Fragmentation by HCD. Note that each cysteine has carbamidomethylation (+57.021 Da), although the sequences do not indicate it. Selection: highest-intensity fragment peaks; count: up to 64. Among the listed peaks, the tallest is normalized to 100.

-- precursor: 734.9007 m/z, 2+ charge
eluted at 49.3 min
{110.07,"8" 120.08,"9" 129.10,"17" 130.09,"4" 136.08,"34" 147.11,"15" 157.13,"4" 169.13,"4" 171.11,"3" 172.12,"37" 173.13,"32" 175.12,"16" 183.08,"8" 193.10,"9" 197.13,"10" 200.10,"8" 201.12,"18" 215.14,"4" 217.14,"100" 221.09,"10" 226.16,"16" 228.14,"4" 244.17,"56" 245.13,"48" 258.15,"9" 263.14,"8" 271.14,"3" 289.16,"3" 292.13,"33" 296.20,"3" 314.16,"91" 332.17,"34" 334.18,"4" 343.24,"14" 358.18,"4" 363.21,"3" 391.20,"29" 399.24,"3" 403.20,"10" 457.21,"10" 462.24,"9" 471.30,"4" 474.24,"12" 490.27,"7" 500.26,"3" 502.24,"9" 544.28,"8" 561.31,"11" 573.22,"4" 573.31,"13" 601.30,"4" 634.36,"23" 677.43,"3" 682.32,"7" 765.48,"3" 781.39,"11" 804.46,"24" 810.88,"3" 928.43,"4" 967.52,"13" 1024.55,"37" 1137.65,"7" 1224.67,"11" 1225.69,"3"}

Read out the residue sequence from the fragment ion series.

A neutral mass of 1467.787 Da follows from the precursor at m/z 734.9007 with charge 2+.

The y series is read from the C-terminus and starts from water plus a proton (19.018):
y1 147.11: +128.09 = K
y2 244.17: +97.06 = P
y3 343.24: +99.07 = V
y4 471.30: +128.06 = Q
y5 634.36: +163.06 = Y
y7 804.46: +170.10 = possibly A + V, or G + L/I
y8 967.52: +163.06 = Y
y9 1024.55: +57.03 = G
y10 1137.65: +113.10 = L/I
y11 1224.67: +87.02 = S
Step from the final y ion to the whole peptide (MH+): 244.12 = possibly F + P, or L/I + M

b series, N-terminal residue first, counted from a proton (1.007):
b2 245.13: +244.12 = possibly F + P, or L/I + M
b3 332.17: +87.04 = S

Together the steps give <gap 244.12>SLGY<gap 170.10>YQVPK, with each open stretch written as its mass. I and L are not distinguished.

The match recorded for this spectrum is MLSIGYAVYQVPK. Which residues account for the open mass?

ML weighs 244.125, for the gap of 244.12.
AV weighs 170.106, for the gap of 170.10.
The whole peptide comes to 1467.780 Da, against 1467.787 measured.

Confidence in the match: very strong, 99%
Identified fragments:
- 129.10: y1-H2O
- 130.09: y1-NH3
- 136.08: imm Y
- 147.11: y1
- 169.13: internal VP-CO
- 171.11: internal IG
- 173.13: internal LS-CO
- 193.10: internal GY-CO
- 197.13: internal VP
- 201.12: internal LS
- 217.14: a2
- 221.09: internal GY
- 226.16: y2-H2O
- 228.14: internal QV
- 244.17: y2
- 245.13: b2
- 258.15: internal SIG
- 263.14: internal VY
- 292.13: internal YQ
- 314.16: b3-H2O
- 332.17: b3
- 334.18: internal IGY
- 343.24: y3
- 391.20: internal VYQ
- 462.24: internal AVYQ
- 471.30: y4
- 490.27: internal VYQV
- 634.36: y5
- 804.46: y7
- 967.52: y8
- 1024.55: y9
- 1137.65: y10
- 1224.67: y11